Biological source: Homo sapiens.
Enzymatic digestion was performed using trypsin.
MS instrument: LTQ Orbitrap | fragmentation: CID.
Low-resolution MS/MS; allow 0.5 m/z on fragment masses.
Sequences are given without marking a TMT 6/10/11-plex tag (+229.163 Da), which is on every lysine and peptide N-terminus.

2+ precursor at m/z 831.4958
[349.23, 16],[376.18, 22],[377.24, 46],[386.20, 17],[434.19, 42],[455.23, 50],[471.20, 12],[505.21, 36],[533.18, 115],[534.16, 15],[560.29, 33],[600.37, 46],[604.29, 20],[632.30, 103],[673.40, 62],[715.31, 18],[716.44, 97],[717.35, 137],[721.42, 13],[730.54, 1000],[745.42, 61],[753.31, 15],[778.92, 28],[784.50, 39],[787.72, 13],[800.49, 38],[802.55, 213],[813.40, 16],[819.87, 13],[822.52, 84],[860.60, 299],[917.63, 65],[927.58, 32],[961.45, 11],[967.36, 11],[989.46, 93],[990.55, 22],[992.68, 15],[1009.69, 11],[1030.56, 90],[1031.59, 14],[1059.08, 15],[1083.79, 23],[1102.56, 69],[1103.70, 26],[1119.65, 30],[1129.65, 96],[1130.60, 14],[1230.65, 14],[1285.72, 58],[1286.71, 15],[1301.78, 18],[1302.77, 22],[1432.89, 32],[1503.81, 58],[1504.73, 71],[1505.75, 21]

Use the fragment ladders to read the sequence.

Given a precursor m/z of 831.4958 and a charge of 2+, the neutral mass equals 1660.977 Da.

y ions in order from the C-terminus, measured from water plus a proton (19.018):
y ion 560.29: +541.27 = a gap of unknown composition
y ion 673.40: +113.11 = L/I
y ion 802.55: +129.15 = E
y ion 1030.56: +228.01 = a gap (could be D + L/I, or E + V, or M + P, or N + N, in either order)
y ion 1129.65: +99.09 = V
y ion 1285.72: +156.07 = a gap (could be R, or G + V, in either order)
Gap from the last y ion to MH+: 376.26 = F with the terminal +229.16

Reading the b ions from the N-terminus, with a proton (1.007) as the start:
b1 377.24: +376.23 = F with the terminal +229.16
b2 434.19: +56.95 = G
b3 533.18: +98.99 = V
b4 632.30: +99.12 = V
b5 745.42: +113.12 = L/I
b6 860.60: +115.18 = D
b7 989.46: +128.86 = E
b8 1102.56: +113.10 = L/I
Remaining mass between the last b ion and MH+ - H2O: 541.41 = a gap of unknown composition

The steps fix FGVVLDEL<541.27>, where a mass stands for residues that they leave open. I and L are not distinguished.

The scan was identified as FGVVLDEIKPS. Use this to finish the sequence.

541.27 Da is K(tmt)PS, whose residues add up to 541.343.
Whole peptide: calculated 1660.981 Da, measured 1660.977.

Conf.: 99%
Peaks accounted for: y3+ 560.29 | y4+ 673.40 | y5+ 802.55 | y7+ 1030.56 | y8+ 1129.65 | y10+ 1285.72 | b1+ 377.24 | b2+ 434.19 | b3+ 533.18 | b4+ 632.30 | b5+ 745.42 | b6+ 860.60 | b7+ 989.46 | b8+ 1102.56 | b9++ 730.54 | b10++ 778.92 | y5-H2O+ 784.50 | a1+ 349.23 | a3+ 505.21 | a5+ 717.35 | precursor-H2O++ 822.52 | b3+ M+1 534.16 | b7+ M+1 990.55 | y7+ M+1 1031.59 | b8+ M+1 1103.70 | y8+ M+1 1130.60 | y10+ M+1 1286.71